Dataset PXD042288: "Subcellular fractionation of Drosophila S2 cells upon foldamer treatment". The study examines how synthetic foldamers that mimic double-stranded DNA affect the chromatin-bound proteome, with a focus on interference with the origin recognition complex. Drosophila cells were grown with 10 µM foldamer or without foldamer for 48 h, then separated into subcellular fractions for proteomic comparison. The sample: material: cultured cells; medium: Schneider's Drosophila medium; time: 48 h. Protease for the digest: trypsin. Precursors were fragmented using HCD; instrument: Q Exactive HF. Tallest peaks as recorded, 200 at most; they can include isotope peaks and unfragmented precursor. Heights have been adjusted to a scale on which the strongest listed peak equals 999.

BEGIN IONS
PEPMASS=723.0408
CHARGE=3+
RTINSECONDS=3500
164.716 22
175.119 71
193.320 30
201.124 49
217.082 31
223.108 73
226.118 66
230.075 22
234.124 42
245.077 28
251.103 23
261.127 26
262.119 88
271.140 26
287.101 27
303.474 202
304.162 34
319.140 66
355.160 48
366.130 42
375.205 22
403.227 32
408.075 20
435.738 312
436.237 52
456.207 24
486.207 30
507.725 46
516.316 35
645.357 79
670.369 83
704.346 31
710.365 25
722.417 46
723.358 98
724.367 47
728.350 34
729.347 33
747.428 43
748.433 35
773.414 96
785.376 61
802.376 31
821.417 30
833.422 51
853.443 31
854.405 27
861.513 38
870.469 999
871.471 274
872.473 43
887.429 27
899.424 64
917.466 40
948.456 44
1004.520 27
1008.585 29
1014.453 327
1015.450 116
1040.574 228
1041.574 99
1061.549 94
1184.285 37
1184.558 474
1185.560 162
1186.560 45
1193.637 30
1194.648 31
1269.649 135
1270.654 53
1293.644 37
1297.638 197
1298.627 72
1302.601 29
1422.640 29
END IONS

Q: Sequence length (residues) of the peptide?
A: The peptide is 19 residues long.

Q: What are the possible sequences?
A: DEVRDLGNDLGLPQELVER [0.99]

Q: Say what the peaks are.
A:
- 175.119: y1
- 217.082: a2
- 226.118: internal-PQ
- 245.077: b2
- 287.101: internal-GND
- 304.162: y2
- 355.160: internal-PQE
- 403.227: y3
- 435.738: y7++
- 436.237: y7++ isotope
- 507.725: b9++
- 516.316: y4
- 645.357: y5
- 728.350: b6
- 729.347: b6 isotope
- 773.414: y6
- 785.376: b7
- 853.443: y7-NH3
- 870.469: y7
- 871.471: y7 isotope
- 872.473: y7 2nd isotope
- 899.424: b8
- 1014.453: b9
- 1015.450: b9 isotope
- 1040.574: y9
- 1041.574: y9 isotope
- 1184.558: b11
- 1185.560: b11 isotope
- 1186.560: b11 2nd isotope
- 1269.649: a12
- 1270.654: a12 isotope
- 1297.638: b12

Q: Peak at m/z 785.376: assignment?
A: m/z 785.376 represents b7, namely the first 7 residues (DEVRDLG), charge 1+.

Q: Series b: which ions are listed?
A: b2, b6, b7, b8, b9, b11 and b12.

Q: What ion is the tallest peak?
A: The ion at m/z 870.469 is y7, corresponding to the last 7 residues (PQELVER), charge 1+.